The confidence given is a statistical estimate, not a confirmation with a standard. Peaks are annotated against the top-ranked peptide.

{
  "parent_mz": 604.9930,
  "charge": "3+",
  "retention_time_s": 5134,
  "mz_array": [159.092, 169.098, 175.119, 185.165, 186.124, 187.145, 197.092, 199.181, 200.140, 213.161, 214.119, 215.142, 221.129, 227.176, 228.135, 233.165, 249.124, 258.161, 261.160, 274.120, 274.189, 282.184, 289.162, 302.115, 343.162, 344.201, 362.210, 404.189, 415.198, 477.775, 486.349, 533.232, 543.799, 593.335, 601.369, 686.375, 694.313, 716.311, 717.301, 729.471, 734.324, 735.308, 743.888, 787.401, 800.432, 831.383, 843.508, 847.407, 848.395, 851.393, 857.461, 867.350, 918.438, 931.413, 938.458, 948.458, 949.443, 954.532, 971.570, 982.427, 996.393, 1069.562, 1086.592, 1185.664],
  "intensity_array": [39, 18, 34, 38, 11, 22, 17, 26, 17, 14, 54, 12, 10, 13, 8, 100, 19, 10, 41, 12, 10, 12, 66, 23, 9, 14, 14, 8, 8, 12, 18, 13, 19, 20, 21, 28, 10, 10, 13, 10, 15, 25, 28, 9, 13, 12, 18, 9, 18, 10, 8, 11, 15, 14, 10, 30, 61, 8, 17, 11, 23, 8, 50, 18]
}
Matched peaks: 175.119: y1; 274.189: y2; 601.369: y5; 729.471: y6; 843.508: y7; 971.570: y8; 1086.592: y9; 543.799: y9++; 1185.664: y10; 593.335: y10++; 686.375: y11++; 743.888: y12++; 800.432: y13++; 857.461: y14++; 214.119: b2; 954.532: y8-NH3; 477.775: y8-NH3++; 1069.562: y9-NH3; 197.092: b2-NH3; 186.124: a2; 343.162: int NID; 415.198: int IDW; 159.092: imm(W)
Best hit: VNIDWVDQNKDLVVR
Confidence: very high
Modified residues: none; Molecular formula: C80H129N23O25; Precursor error: +2.3 ppm; Intensity explained: 36%; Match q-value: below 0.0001; Residues the ladder does not order: D11-V13

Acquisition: Sample species: Bombyx mori. Conditions of this sample: material: whole animal; time: pupa, day 3 post-pupation; stage: pupa. The enzyme used for digestion was trypsin. Instrument used: Orbitrap Exploris 480. Fragmentation used: HCD.